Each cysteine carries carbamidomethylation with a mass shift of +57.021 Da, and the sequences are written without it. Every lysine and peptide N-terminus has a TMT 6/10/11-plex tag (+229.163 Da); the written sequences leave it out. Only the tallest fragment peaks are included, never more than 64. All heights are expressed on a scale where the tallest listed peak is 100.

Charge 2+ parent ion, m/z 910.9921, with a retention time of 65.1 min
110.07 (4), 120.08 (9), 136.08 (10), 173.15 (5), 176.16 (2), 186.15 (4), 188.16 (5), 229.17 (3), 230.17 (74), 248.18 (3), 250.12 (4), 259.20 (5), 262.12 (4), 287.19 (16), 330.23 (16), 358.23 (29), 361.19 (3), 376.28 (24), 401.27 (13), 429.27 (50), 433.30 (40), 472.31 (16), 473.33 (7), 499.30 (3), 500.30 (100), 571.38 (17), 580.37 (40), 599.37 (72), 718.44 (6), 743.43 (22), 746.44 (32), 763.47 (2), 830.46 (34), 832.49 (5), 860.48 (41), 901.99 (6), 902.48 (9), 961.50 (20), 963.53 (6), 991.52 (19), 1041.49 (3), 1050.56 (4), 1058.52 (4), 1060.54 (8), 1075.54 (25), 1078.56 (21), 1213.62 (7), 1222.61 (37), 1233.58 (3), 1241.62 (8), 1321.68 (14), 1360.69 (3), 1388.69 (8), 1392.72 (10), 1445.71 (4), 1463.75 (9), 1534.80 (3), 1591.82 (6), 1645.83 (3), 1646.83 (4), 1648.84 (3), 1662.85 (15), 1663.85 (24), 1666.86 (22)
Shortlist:
1. GAAAVFNMSYFGK (confidence 99%)
Modified residues: only the fixed ones
Calculated mass: 1819.9697 Da
Precursor mass error: -0.0 ppm
Explained intensity: 88%
Source protein: Sarcosine dehydrogenase, mitochondrial (Sardh, Q99LB7)
Location: 567-579
Organism: Mus musculus
Residues whose order the peaks leave open: none
What each peak is:
376.28,y1
433.30,y2
580.37,y3
743.43,y4
830.46,y5
961.50,y6
1075.54,y7
1222.61,y8
1321.68,y9
1392.72,y10
1463.75,y11
1534.80,y12
287.19,b1
358.23,b2
429.27,b3
500.30,b4
599.37,b5
746.44,b6
860.48,b7
991.52,b8
1078.56,b9
1241.62,b10
1388.69,b11
1445.71,b12
1058.52,y7-17
1060.54,b9-18
259.20,a1
330.23,a2
401.27,a3
472.31,a4
571.38,a5
718.44,a6
832.49,a7
963.53,a8
1050.56,a9
1213.62,a10
1360.69,a11
901.99,precursor-18^2+
902.48,precursor-17^2+
262.12,int. FN
361.19,int. VFN
120.08,imm. F
136.08,imm. Y
230.17,tag ion

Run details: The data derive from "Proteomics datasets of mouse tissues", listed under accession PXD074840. Sample organism: Mus musculus. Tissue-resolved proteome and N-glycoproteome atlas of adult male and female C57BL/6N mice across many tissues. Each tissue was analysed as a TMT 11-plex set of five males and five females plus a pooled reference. Experimental condition: strain: C57BL/6N; sex: male and female mixed in TMT set. Peptides were generated by digestion with trypsin. For these measurements the instrument was Orbitrap Exploris 240 and fragmentation was done by HCD.